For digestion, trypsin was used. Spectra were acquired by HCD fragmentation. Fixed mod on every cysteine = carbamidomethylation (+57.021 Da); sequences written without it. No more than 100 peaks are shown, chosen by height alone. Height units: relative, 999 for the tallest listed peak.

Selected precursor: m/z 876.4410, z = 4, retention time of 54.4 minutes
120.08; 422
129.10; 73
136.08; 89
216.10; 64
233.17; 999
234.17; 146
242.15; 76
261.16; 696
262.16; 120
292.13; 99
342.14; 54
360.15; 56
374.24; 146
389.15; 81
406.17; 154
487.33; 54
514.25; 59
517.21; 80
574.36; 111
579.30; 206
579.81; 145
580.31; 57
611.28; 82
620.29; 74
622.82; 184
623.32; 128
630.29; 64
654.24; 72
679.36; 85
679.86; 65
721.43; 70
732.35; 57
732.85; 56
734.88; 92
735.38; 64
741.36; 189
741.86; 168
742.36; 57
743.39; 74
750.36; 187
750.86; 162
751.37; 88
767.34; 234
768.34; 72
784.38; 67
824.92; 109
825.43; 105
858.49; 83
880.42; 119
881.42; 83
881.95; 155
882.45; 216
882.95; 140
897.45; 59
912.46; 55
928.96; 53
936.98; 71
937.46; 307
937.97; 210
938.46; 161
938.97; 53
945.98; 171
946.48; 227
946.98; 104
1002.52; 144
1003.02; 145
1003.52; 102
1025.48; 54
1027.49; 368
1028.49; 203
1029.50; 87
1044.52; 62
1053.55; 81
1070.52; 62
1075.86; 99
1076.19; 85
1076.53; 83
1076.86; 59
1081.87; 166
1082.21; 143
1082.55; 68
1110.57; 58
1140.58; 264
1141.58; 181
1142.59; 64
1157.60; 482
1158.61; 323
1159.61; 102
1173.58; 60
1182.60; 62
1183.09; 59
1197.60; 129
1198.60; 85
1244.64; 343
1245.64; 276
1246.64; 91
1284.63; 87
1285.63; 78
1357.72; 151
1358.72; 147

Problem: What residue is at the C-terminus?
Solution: The residue is lysine (K).

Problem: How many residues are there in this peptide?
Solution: Length: 32 residues.

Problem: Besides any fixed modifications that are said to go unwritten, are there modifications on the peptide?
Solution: No modifications to list.

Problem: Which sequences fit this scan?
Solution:
  FILGSAHDADIGSNTLQNYQLSPSDHFSLINK: 0.99

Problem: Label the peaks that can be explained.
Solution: 233.17 -> a2 | 261.16 -> b2 | 1157.60 -> y10 | 120.08 -> imm F | 1027.49 -> b10 | 1244.64 -> y11 | 1158.61 -> y10 13C | 937.46 -> y16-NH3(2+) | 1245.64 -> y11 13C | 1140.58 -> b11 | 946.48 -> y16(2+) 13C | 882.45 -> y15(2+) 13C | 937.97 -> y16-NH3(2+) 13C | 579.30 -> y10(2+) | 1028.49 -> b10 13C | 741.36 -> b15-H2O(2+) | 750.36 -> b15(2+) | 622.82 -> y11(2+) | 1141.58 -> b11 13C | 945.98 -> y16(2+) | 741.86 -> b15-H2O(2+) 13C | 750.86 -> b15(2+) 13C | 938.46 -> y16-NH3(2+) 13C2 | 881.95 -> y15(2+) | 406.17 -> internal QNY | 1357.72 -> y12 | 1358.72 -> y12 13C | 234.17 -> a2 13C | 374.24 -> b3 | 1003.02 -> y17(2+) 13C | 579.81 -> y10(2+) 13C | 1002.52 -> y17(2+) | 882.95 -> y15(2+) 13C2 | 1197.60 -> b12 | 623.32 -> y11(2+) 13C | 262.16 -> b2 13C | 574.36 -> y5 | 824.92 -> y14(2+) | 825.43 -> y14(2+) 13C | 946.98 -> y16(2+) 13C2 | 1003.52 -> y17(2+) 13C2 | 1159.61 -> y10 13C2 | 292.13 -> internal YQ | 734.88 -> y13-NH3(2+) | 1246.64 -> y11 13C2 | 136.08 -> imm Y | 751.37 -> b15(2+) 13C2 | 1029.50 -> b10 13C2 | 1284.63 -> b13 | 1198.60 -> b12 13C | 679.36 -> y12(2+) | 858.49 -> y7 | 1285.63 -> b13 13C | 242.15 -> internal LQ | 743.39 -> y13(2+) | 129.10 -> y1-H2O | 936.98 -> y16-H2O(2+) | 721.43 -> y6 | 679.86 -> y12(2+) 13C | 1142.59 -> b11 13C2 | 216.10 -> internal NT | 735.38 -> y13-NH3(2+) 13C | 1173.58 -> b22(2+) | 514.25 -> b10(2+) | 742.36 -> b15-H2O(2+) 13C2 | 580.31 -> y10(2+) 13C2 | 360.15 -> internal GSNT | 912.46 -> b9 | 487.33 -> y4 | 938.97 -> y16-NH3(2+) 13C3

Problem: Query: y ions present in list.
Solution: y4, y5, y6, y7, y10, y11, y12, y13, y14, y15, y16 and y17.

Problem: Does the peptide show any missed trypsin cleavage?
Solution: Zero.

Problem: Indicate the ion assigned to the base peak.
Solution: The peak at m/z 233.17 belongs to a2, i.e. the first 2 residues (FI), charge 1+, minus CO.